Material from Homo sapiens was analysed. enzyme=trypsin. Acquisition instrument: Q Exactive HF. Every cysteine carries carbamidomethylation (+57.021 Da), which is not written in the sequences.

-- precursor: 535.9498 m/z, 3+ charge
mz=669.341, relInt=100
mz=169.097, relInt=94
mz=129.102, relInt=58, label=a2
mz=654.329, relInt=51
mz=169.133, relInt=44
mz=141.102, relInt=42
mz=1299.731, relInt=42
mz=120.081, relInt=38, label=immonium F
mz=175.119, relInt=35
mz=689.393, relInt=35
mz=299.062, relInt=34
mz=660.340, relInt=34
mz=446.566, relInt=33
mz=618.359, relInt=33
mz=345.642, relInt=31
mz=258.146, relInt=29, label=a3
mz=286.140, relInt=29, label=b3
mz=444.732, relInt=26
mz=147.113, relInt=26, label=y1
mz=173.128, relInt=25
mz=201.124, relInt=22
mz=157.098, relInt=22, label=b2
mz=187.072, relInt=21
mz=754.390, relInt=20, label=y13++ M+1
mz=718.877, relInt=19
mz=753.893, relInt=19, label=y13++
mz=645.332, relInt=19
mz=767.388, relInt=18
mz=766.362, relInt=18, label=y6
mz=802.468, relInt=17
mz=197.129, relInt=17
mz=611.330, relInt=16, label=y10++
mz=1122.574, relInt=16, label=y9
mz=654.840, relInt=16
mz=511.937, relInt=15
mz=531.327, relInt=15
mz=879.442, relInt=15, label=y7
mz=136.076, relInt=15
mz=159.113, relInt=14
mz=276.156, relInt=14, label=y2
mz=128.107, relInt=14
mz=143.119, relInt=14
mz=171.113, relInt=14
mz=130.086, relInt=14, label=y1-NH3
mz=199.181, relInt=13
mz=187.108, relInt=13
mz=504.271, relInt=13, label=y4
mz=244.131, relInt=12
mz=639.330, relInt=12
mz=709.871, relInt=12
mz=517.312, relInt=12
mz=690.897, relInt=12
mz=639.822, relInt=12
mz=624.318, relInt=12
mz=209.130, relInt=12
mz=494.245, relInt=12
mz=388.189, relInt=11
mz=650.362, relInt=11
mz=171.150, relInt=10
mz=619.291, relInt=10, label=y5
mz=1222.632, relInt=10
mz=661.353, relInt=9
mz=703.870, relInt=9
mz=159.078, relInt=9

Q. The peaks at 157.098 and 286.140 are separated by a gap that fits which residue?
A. The gap comes to 129.042. The residue that fits is glutamate (E), residue mass 129.043.

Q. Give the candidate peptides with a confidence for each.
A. VGEVVDKLFDLDEK (99%)

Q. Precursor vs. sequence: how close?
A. The error is -1.4 ppm, given a calculated m/z of 535.9505.

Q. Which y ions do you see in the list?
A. y1, y2, y4, y5, y6, y7, y9, y10 and y13.

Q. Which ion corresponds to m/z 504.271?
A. m/z: 504.271 | Ion: y4 | Description: the last 4 residues (LDEK), charge 1+

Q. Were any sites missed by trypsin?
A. It contains 1, located after K7.